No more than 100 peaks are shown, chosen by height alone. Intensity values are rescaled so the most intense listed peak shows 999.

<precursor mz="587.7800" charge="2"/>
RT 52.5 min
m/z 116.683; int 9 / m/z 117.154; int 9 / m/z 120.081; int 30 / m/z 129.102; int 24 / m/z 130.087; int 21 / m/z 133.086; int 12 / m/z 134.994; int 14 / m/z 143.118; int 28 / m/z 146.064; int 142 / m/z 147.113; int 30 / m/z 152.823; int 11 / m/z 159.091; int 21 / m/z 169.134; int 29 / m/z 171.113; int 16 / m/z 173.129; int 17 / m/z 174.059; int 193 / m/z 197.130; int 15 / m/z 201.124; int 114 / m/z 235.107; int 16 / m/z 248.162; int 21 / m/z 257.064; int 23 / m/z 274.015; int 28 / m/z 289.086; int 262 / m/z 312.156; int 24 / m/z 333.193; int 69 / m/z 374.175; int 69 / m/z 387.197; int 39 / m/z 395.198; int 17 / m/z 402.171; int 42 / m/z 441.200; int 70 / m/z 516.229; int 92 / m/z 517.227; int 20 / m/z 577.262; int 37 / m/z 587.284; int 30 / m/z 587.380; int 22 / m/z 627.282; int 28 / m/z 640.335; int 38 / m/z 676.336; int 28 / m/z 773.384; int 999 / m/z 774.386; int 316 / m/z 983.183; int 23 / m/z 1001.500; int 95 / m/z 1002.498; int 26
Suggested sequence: [+42.0106]-MDLPVDEWK
Posterior probability: 0.99
Lower-ranked matches: none
Calculated mass: 1173.5376 Da | Precursor mass error: +6.7 ppm | Observed mass: 1173.545 Da | Stretches of unproven order: D6-E7
Ion assignments:
129.102,y1-H2O
130.087,y1-NH3
146.064,a1
147.113,y1
159.091,immonium W
169.134,internal-PV-CO
174.059,b1
197.130,internal-PV
289.086,b2
312.156,internal-PVD
333.193,y2
374.175,a3
387.197,y6++
402.171,b3
441.200,internal-PVDE
577.262,y4
627.282,internal-PVDEW
676.336,y5
773.384,y6
774.386,y6 iso1
1001.500,y8
1002.498,y8 iso1

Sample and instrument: The specimen is from Homo sapiens. The digestion used trypsin. MS2 fragmentation method: HCD.